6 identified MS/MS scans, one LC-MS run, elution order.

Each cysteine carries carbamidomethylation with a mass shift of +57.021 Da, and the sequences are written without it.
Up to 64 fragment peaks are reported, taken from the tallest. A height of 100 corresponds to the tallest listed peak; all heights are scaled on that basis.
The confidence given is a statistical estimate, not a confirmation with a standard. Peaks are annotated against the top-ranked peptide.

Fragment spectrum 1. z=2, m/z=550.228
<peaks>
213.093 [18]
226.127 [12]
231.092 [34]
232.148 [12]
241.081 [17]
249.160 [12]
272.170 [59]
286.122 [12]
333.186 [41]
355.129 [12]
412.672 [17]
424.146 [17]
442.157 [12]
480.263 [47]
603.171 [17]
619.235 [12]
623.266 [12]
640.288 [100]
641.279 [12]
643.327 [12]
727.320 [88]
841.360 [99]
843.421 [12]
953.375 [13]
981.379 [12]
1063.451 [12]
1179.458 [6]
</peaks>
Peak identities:
* 333.186 = y3 +TGR
* 480.263 = y4 +F
* 640.288 = y5 +C
* 727.320 = y6 +S
* 841.360 = y7 +N
* 623.266 = y5-NH3
* 412.672 = y7-NH3++
* 953.375 = y8-NH3
* 241.081 = b2-H2O
* 355.129 = b3-H2O
* 442.157 = b4-H2O
* 603.171 = b5-NH3
Proposed peptide: EENSCFTGR (0.99)
Chemical formula: C43H66N14O18S
Matched intensity: 66%
Cleavages seen: 5 of 8
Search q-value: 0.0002
Order not fixed by the main ion series: T7-R9

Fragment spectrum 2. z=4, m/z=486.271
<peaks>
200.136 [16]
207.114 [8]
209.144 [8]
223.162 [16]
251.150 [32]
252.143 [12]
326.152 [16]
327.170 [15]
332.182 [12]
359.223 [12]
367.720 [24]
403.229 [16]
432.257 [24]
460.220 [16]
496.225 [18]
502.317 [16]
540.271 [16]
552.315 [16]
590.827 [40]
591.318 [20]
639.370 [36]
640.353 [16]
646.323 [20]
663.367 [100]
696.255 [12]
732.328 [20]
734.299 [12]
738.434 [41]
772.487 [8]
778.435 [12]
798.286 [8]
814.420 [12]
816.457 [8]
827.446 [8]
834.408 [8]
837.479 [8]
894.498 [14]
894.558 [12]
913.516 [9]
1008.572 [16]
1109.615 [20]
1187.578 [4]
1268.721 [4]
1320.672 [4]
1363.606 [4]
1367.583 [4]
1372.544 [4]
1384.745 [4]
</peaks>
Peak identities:
* 403.229 = y3 +IDR
* 738.434 = y6 +VHV
* 837.479 = y7 +V
* 894.498 = y8 +G
* 1008.572 = y9 +N
* 1109.615 = y10 +T
* 590.827 = y11++ +A
* 640.353 = y12++ +V
* 663.367 = b6
* 332.182 = b6++
* 646.323 = b6-NH3
Proposed peptide: IIHGNQVATNGVVHVIDR (0.90)
Chemical formula: C84H140N28O25
Matched intensity: 39%
Cleavages seen: 8 of 17
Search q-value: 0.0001
Order not fixed by the main ion series: I1-Q6, V13-V15, I16-R18

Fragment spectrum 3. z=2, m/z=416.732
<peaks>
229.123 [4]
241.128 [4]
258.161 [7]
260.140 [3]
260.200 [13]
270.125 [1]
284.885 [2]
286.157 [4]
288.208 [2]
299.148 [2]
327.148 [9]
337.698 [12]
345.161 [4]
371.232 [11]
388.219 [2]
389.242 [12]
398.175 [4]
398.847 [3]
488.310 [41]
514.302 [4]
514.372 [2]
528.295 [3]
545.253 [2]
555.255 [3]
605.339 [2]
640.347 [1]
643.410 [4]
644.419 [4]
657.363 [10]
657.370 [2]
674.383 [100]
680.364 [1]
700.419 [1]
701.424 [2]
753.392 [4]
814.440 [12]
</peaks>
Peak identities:
* 260.200 = y2 +LK
* 389.242 = y3 +E
* 488.310 = y4 +V
* 674.383 = y5 +W
* 337.698 = y5++
* 388.219 = y6++ +T
* 345.161 = b3 +GTW
* 371.232 = y3-H2O
* 657.363 = y5-NH3
* 327.148 = b3-H2O
* 555.255 = b5-H2O
* 258.161 = int(WV-CO)
* 286.157 = int(WV)
Proposed peptide: GTWVELK (0.99)
Chemical formula: C39H61N9O11
Matched intensity: 77%
Cleavages seen: 5 of 6
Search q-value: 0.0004
Order not fixed by the main ion series: L6-K7

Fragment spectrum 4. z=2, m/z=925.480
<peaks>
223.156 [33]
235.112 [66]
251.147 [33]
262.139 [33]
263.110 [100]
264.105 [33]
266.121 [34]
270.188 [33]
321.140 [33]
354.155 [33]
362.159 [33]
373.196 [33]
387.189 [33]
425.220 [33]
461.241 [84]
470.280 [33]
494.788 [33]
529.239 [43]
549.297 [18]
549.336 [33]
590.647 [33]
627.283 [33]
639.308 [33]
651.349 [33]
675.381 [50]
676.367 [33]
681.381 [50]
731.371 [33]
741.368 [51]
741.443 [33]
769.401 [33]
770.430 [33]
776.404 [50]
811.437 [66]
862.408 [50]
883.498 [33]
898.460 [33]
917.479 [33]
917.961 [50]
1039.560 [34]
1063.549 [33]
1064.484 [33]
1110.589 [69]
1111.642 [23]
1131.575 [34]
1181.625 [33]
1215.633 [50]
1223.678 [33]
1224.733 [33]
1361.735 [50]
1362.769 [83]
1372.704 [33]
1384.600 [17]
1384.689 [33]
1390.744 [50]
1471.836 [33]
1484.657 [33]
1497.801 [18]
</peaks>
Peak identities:
* 262.139 = y2 +DK
* 461.241 = y4 +AQ
* 675.381 = y6 +TL
* 1039.560 = y9 +NHL
* 1110.589 = y10 +A
* 1223.678 = y11 +L
* 627.283 = b5
* 770.430 = y7-H2O
* 1372.704 = b12-NH3
* 235.112 = a2
Proposed peptide: DFVQHLANHLTLAQDK (0.90)
Chemical formula: C82H128N24O25
Matched intensity: 20%
Cleavages seen: 6 of 15
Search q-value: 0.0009
Order not fixed by the main ion series: D1-H5, N8-L10, T11-L12, A13-Q14, D15-K16

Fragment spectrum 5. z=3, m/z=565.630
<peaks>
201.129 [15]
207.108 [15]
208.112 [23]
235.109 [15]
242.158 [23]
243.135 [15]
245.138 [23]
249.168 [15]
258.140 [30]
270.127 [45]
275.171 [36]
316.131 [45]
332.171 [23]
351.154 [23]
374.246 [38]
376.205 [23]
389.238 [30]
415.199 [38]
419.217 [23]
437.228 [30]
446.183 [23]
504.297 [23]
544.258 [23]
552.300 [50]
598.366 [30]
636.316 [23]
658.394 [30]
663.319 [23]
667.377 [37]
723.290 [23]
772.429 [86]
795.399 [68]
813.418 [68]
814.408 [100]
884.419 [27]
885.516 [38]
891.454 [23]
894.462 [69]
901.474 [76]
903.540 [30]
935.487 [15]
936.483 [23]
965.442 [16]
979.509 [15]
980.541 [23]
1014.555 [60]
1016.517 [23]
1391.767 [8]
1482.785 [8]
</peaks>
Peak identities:
* 275.171 = y2 +QK
* 374.246 = y3 +V
* 658.394 = y6 +GNL
* 772.429 = y7 +N
* 901.474 = y8 +E
* 1014.555 = y9 +L
* 316.131 = b3-H2O
* 415.199 = b4-H2O
* 663.319 = b6-H2O
Proposed peptide: TMTVFTLENGNLVQK (0.90)
Chemical formula: C74H123N19O24S
Matched intensity: 27%
Cleavages seen: 6 of 14
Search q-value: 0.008
Order not fixed by the main ion series: T1-T6, G10-L12, Q14-K15

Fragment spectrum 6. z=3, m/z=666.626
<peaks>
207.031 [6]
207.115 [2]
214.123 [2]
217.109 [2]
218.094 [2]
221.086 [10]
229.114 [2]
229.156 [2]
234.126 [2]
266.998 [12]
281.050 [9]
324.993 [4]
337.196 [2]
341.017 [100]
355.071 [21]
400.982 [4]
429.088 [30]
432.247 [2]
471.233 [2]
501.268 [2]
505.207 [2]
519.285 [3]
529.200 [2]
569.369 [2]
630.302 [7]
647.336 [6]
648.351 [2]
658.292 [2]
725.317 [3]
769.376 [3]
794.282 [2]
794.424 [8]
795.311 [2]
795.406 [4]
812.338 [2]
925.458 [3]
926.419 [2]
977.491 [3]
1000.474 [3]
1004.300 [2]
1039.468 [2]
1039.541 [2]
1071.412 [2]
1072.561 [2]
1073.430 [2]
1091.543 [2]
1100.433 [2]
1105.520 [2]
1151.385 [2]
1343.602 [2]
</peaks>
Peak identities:
* 432.247 = y4
* 519.285 = y5 +S
* 647.336 = y6 +Q
* 794.424 = y7 +F
* 925.458 = y8 +M
* 1039.468 = y9 +N
* 1073.430 = b11
* 501.268 = y5-H2O
* 630.302 = y6-NH3
* 1343.602 = y12-NH3
* 505.207 = b6-H2O
* 794.282 = b9-H2O
Proposed peptide: FGSSGSDSSFNMFQSDLGK (0.90)
Chemical formula: C85H124N22O32S
Matched intensity: 14%
Cleavages seen: 6 of 18
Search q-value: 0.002
Order not fixed by the main ion series: F1-F10, D16-K19

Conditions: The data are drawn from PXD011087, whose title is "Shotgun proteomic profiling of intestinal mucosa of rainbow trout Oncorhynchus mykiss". Sample source (organism): Oncorhynchus mykiss. Conditions of this sample: material: posterior intestinal mucosa; treatment: mock exposure (sterile tryptic soya broth); time: 3 days post exposure; extract: FASP tryptic digest. Proteolysis was carried out with trypsin. These spectra were measured on TripleTOF 5600.